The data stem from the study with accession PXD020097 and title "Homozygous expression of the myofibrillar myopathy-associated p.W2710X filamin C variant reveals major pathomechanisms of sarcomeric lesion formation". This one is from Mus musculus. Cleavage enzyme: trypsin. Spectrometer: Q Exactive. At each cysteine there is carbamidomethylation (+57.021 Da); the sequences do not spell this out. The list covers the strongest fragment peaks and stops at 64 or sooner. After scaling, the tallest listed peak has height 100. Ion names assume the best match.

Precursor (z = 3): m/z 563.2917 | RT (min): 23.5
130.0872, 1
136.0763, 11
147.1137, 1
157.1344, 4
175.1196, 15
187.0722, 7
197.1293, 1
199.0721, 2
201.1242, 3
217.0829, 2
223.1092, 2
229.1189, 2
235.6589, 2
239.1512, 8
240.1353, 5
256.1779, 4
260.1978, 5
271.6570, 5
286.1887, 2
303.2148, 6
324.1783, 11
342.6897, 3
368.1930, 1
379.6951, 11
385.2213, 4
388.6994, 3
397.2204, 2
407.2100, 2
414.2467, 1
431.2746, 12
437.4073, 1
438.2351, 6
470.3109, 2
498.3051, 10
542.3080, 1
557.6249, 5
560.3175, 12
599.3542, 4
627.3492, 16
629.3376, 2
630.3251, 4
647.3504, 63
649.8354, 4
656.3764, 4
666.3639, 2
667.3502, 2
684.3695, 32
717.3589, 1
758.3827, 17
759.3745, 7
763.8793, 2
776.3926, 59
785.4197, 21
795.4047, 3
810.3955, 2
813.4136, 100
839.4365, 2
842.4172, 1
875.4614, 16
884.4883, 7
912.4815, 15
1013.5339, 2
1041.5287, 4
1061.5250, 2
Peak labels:
175.1196  y1+
303.2148  y2+
431.2746  y3+
560.3175  y4+
647.3504  y5+
324.1783  y5++
776.3926  y6+
388.6994  y6++
875.4614  y7+
438.2351  y7++
1061.5250  y9+
256.1779  b2+
385.2213  b3+
498.3051  b4+
627.3492  b5+
684.3695  b6+
342.6897  b6++
813.4136  b7+
407.2100  b7++
912.4815  b8+
1041.5287  b9+
286.1887  y2-NH3+
414.2467  y3-NH3+
542.3080  y4-H2O+
271.6570  y4-H2O++
629.3376  y5-H2O+
630.3251  y5-NH3+
758.3827  y6-H2O+
379.6951  y6-H2O++
239.1512  b2-NH3+
368.1930  b3-NH3+
666.3639  b6-H2O+
667.3502  b6-NH3+
795.4047  b7-H2O+
470.3109  a4+
599.3542  a5+
656.3764  a6+
785.4197  a7+
884.4883  a8+
1013.5339  a9+
187.0722  int. EG
199.0721  int. ES-H2O
201.1242  int. EV-CO
217.0829  int. ES
229.1189  int. EV
Ranking:
* VRELEGEVESEQKR [0.98]
Elemental formula: C69H118N22O27; Calculated mass: 1686.8537 Da; Mass error: -0.2 ppm; Matched intensity: 89%; Bonds covered: 12 of 13; From protein: Myosin-2 (Myh2, G3UW82); Location: 1826-1839; Residues the ladder does not order: V1-R2